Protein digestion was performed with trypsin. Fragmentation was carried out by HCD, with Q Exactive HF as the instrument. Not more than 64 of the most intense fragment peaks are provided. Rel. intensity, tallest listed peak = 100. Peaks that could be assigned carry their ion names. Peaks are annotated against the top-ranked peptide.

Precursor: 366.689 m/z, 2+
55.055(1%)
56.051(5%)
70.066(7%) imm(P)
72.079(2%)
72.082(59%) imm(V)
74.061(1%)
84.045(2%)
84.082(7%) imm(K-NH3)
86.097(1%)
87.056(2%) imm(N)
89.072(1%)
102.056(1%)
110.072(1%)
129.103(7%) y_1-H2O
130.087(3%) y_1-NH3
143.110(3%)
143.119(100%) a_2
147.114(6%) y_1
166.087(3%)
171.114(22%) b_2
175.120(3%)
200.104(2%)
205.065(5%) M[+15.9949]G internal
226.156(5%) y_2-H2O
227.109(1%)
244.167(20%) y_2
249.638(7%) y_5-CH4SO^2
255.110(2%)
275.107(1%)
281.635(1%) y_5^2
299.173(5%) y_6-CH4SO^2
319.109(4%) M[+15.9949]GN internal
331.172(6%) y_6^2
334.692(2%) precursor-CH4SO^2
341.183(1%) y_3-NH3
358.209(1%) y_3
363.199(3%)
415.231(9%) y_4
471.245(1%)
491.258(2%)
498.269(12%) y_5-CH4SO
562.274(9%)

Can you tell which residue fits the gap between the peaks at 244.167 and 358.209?
Difference 114.042, in line with asparagine (N) (residue mass 114.043).

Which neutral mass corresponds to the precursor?
Using (m/z − 1.00728) × 2, the mass is 731.363 Da.

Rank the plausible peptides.
AVM[+15.9949]GNPK, probability 99%

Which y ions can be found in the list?
y1, y2, y3, y4, y5 and y6.

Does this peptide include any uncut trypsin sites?
No missed sites.